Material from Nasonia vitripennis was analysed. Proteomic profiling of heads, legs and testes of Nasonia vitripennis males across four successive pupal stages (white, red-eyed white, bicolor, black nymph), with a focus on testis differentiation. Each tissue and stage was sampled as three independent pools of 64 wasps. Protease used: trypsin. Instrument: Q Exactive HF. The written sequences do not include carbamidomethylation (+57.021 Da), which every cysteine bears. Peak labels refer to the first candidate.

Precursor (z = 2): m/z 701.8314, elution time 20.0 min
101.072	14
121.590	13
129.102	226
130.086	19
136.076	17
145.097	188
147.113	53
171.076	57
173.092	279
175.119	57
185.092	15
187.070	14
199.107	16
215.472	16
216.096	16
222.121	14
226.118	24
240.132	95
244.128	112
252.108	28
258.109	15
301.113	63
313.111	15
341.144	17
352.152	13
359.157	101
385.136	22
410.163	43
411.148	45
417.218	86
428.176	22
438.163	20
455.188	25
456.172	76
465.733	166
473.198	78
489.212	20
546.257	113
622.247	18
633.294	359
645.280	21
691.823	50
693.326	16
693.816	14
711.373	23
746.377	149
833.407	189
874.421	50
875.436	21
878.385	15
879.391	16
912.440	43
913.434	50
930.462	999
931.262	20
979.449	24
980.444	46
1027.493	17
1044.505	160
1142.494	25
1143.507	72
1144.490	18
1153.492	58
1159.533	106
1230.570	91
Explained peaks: {"Q immonium": 101.072, "a2": 145.097, "b2": 173.092, "y1": 175.119, "internal PS": 185.092, "internal AD": 187.070, "b3-18": 226.118, "b3": 244.128, "internal AAD": 258.109, "internal ADN": 301.113, "b4-18": 341.144, "b4": 359.157, "y3": 417.218, "b5-18": 455.188, "b5-17": 456.172, "y8^2+": 465.733, "b5": 473.198, "y4": 546.257, "y5": 633.294, "y6": 746.377, "y7": 833.407, "y8-17": 913.434, "y8": 930.462, "y9": 1044.505, "y10": 1159.533, "y11": 1230.570}
Potential peptides:
1. TAADNPSLSENQR	0.99
Formula: C55H91N19O24 | Calculated monoisotopic mass: 1401.6484 Da | Mass error: -0.1 ppm | Explained intensity: 73% | Protein's organism: Nasonia vitripennis | Order not fixed by the main ion series: T1-A2, N11-Q12